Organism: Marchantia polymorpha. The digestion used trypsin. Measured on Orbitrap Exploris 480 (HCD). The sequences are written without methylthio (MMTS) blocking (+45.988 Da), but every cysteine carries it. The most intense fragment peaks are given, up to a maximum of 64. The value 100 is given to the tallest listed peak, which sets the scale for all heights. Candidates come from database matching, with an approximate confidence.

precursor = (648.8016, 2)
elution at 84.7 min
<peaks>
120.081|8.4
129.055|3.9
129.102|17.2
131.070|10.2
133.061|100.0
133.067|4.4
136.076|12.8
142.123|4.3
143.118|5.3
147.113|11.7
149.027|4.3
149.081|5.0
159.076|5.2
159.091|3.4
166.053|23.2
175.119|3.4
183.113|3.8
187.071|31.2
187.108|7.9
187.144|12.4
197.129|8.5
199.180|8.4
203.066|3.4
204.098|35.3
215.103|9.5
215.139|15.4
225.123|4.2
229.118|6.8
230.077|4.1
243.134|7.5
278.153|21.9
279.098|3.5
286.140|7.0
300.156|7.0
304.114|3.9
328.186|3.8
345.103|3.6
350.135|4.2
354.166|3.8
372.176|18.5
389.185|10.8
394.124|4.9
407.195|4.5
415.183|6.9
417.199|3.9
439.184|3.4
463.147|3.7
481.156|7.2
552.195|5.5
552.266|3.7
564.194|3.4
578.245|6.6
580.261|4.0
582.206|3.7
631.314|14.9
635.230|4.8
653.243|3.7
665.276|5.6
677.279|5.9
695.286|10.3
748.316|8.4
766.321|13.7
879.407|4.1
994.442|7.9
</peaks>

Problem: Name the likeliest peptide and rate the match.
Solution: LTSDYDALDVAN (confident)

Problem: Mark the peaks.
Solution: y1 = 133.061, immonium Y = 136.076, y2-17 = 187.071, DV-28 internal = 187.108, a2 = 187.144, b2-18 = 197.129, SD internal = 203.066, y2 = 204.098, DV internal = 215.103, b2 = 215.139, LD internal = 229.118, DY internal = 279.098, y3-17 = 286.140, DAL internal = 300.156, TSD internal = 304.114, LDV internal = 328.186, YDA internal = 350.135, DYD internal = 394.124, DALD internal = 415.183, b4 = 417.199, SDYD internal = 481.156, a5 = 552.266, b5 = 580.261, b6-18 = 677.279, b6 = 695.286, b7-18 = 748.316, b7 = 766.321, b8 = 879.407, b9 = 994.442

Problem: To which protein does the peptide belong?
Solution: Large ribosomal subunit protein uL23 N-terminal domain-containing protein (AXG93_773s1900, A0A176WA95), residues 142 to 153.

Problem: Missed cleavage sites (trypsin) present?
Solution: None present.

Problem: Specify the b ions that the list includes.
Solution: b2, b4, b5, b6, b7, b8 and b9.